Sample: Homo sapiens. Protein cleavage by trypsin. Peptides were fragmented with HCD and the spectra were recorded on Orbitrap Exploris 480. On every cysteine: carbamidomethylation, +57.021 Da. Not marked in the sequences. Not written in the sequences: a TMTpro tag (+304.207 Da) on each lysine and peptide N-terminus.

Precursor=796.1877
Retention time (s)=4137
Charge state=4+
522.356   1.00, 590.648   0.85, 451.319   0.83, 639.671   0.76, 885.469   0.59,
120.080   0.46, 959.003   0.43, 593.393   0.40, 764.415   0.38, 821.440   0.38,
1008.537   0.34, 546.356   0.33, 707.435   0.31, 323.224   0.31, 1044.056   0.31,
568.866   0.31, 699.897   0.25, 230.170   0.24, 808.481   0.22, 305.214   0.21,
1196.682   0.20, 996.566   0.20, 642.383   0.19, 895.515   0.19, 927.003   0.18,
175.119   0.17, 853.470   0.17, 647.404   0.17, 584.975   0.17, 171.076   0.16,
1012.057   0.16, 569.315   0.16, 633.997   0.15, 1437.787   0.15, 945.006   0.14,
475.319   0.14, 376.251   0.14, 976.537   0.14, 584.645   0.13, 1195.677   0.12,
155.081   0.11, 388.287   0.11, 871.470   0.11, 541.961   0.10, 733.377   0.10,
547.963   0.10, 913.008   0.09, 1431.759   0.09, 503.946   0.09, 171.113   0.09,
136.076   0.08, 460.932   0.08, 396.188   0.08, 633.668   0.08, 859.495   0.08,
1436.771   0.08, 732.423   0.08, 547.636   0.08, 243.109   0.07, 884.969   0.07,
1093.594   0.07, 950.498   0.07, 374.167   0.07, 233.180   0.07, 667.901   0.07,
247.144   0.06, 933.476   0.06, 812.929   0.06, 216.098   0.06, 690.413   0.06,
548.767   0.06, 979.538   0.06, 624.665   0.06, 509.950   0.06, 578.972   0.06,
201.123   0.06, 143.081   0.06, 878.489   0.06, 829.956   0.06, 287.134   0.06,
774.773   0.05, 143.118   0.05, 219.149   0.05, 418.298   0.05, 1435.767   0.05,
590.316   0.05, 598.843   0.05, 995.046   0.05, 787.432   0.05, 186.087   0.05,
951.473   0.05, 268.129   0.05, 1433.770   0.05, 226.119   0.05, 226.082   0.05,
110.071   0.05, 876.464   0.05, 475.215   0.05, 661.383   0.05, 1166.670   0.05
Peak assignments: y1 +K (451.319), y2 +A (522.356), y3 +A (593.393), y4 +N (707.435), y5 +T (808.481), y6 +S (895.515), y7 +T (996.566), y9 +AV (1166.670), b1 +A (376.251), b2 +V (475.319), b3 +A (546.356), b4 +T (647.404), b6^2 +GK (568.866), b7^2 +M[Oxidation] (642.383), b8^2 +D (699.897), b9^2 +E (764.415), b10^2 +N (821.440), b11^2 +Q (885.469), b12^2 +F (959.003), b13^2 +V (1008.537), b14^2 +A (1044.056), b15^2 +V (1093.594), y4-NH3 (690.413), y6-NH3 (878.489), y7-NH3 (979.538), b10-NH3^2 (812.929), b11-H2O^2 (876.464), b12-NH3^2 (950.498), int. AA (143.081), int. VA-CO (143.118), int. VA (171.113), int. NA (186.087), int. VT (201.123), int. TN (216.098), int. FV-CO (219.149), int. NQ (243.109), int. FV (247.144), int. TNA (287.134), int. STNA (374.167), immonium F (120.080), intact tag (305.214)
First choice: AVATGKM[Oxidation]DENQFVAVTSTNAAK
Confidence in the match: 99%
Modifications: oxidation on M7 | Elemental formula: C119[13C]21H232N30[15N]6O44S | Theoretical neutral mass: 3180.7270 Da | Backbone bonds with an ion: 20 of 21